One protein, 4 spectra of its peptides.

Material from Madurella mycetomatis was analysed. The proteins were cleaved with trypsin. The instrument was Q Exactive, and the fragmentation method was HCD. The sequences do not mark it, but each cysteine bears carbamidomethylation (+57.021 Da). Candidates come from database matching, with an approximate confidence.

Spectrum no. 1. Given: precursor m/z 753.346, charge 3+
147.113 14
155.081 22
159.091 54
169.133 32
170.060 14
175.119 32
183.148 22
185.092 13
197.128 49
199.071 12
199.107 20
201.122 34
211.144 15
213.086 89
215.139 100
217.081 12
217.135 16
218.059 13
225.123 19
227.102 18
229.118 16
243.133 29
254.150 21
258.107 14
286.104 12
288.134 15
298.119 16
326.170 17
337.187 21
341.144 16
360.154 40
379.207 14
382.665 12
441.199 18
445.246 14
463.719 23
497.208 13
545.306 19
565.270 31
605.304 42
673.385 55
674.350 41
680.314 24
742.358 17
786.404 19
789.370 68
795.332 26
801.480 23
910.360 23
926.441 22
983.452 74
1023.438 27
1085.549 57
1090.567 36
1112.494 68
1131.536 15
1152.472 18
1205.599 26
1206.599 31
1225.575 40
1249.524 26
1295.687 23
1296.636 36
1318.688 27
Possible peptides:
* FPDIDTSGEALEGHDEEQIR	confident
Labelled peaks: y1 at 175.119 | y4 at 545.306 | y5 at 674.350 | y6 at 789.370 | y7 at 926.441 | y7++ at 463.719 | y8 at 983.452 | y9 at 1112.494 | y10 at 1225.575 | y11 at 1296.636 | b3 at 360.154 | a2 at 217.135 | internal GEA at 258.107 | internal PDI at 326.170 | internal PDID at 441.199

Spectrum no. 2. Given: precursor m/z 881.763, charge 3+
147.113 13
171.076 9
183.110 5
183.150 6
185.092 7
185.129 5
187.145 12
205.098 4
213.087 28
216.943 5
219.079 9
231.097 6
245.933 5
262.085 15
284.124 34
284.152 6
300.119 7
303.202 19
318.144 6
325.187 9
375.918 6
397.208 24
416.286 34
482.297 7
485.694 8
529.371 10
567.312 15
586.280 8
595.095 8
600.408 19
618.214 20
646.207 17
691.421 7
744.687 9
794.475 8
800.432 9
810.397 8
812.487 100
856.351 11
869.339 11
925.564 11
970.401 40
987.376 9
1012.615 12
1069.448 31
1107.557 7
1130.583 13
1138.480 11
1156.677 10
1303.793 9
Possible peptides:
* TCCSHPLNVSTETGSSLPDAILGVK	confident
Labelled peaks: y1 at 147.113 | y3 at 303.202 | y4 at 416.286 | y5 at 529.371 | y6 at 600.408 | y8 at 812.487 | y9 at 925.564 | b2 at 262.085 | b5 at 646.207 | b7 at 856.351 | b8++ at 485.694 | b9 at 1069.448 | y8-H2O at 794.475 | b10-H2O at 1138.480 | a5 at 618.214 | internal PD-CO at 185.092 | internal AI at 185.129 | internal PD at 213.087 | internal TE at 231.097 | internal PDA at 284.124 | internal PLN at 325.187 | internal LPDA at 397.208 | internal PDAILG at 567.312

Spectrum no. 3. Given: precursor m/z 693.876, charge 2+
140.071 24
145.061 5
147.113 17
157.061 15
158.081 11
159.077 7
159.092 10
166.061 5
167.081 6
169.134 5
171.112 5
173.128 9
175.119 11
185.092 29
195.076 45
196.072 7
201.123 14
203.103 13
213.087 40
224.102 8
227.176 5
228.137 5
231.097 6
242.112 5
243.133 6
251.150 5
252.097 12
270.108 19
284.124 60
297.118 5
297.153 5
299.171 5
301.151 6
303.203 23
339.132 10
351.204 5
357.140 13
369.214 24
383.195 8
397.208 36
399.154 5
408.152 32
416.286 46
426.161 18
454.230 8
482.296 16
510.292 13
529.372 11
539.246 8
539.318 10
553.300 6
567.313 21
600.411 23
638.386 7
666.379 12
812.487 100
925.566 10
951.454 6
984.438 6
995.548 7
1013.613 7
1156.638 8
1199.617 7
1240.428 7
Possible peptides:
* ETGSSLPDAILGVK	confident
Labelled peaks: y1 at 147.113 | y3 at 303.203 | y4 at 416.286 | y5 at 529.372 | y6 at 600.411 | y8 at 812.487 | y9 at 925.566 | b2 at 231.097 | b2-H2O at 213.087 | b3-H2O at 270.108 | b4-H2O at 357.140 | a2 at 203.103 | internal PDA at 284.124 | internal LPDA at 397.208 | internal PDAIL at 510.292 | internal PDAILG at 567.313

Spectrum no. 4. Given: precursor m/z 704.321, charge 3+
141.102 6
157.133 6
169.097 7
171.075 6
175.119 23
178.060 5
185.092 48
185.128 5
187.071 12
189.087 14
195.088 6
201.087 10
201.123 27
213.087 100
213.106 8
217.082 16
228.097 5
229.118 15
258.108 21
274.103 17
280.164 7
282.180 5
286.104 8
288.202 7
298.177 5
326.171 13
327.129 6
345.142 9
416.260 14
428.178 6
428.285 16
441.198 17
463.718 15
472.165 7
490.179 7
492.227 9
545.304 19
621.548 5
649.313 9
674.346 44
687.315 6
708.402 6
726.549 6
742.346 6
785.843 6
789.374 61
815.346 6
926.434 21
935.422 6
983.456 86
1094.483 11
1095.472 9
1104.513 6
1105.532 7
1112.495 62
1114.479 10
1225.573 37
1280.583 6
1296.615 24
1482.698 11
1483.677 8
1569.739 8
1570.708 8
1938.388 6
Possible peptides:
* PDIDTSGEALEGHDEEQIR	confident
Labelled peaks: y1 at 175.119 | y2 at 288.202 | y3 at 416.260 | y4 at 545.304 | y5 at 674.346 | y6 at 789.374 | y7 at 926.434 | y7++ at 463.718 | y8 at 983.456 | y8++ at 492.227 | y9 at 1112.495 | y10 at 1225.573 | y11 at 1296.615 | b2 at 213.087 | b3 at 326.171 | b4 at 441.198 | b8 at 815.346 | y9-H2O at 1094.483 | y9-NH3 at 1095.472 | a2 at 185.092 | a3 at 298.177 | internal AL-CO at 157.133 | internal TS-H2O at 171.075 | internal AL at 185.128 | internal GE at 187.071 | internal TS at 189.087 | internal GH at 195.088 | internal EA at 201.087 | internal DI-CO at 201.123 | internal DT at 217.082 | internal DI at 229.118 | internal EQ at 258.108 | internal SGE at 274.103 | internal SGEA at 345.142

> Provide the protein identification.
isopentenyl-diphosphate Delta-isomerase (MMYC01_205914, A0A175W387).

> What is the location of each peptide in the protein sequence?
FPDIDTSGEALEGHDEEQIR (22-41), PDIDTSGEALEGHDEEQIR (23-41), TCCSHPLNVSTETGSSLPDAILGVK (110-134), ETGSSLPDAILGVK (121-134).

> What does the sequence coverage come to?
They cover 45 of 255 residues (18%).